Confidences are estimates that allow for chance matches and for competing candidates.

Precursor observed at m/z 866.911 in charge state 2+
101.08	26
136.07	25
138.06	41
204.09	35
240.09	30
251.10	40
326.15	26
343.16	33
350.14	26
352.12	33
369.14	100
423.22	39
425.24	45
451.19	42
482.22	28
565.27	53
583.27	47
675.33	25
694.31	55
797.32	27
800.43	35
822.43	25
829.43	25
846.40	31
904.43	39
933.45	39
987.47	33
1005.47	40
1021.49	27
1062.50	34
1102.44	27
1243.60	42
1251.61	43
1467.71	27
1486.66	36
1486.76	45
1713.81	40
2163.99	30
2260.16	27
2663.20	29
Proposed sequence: [Gln->pyro-Glu]-QQELTEAQKGFQDVE (99%)
Molecular formula: C74H113N19O29; Cleavages seen: 7 of 14; Source protein: Bone marrow stromal antigen 2 (BST2, Q10589); Order not fixed by the main ion series: Q1-E3, A7-K9, G10-F11, Q12-D13, V14-E15
Peak identities:
  343.16 QDV internal
  352.12 b3-NH3
  369.14 b3
  482.22 b4
  565.27 b5-H2O
  583.27 b5
  694.31 y6
  1021.49 y9
  1243.60 b11
  1486.66 b13

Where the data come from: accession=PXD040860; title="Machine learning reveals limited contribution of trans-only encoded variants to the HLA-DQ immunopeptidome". Biological source: Homo sapiens. Experimental condition: run type: fraction series; strain: IHW09004; material: HLA-homozygous B lymphoblastoid cells; medium: RPMI with 15% fetal bovine serum and sodium pyruvate; extract: HLA-DQ-bound peptides (SPVL3 antibody affinity eluate); fraction: RP-HPLC fraction 21. Digestion enzyme: none used. The spectra were recorded on TripleTOF 5600.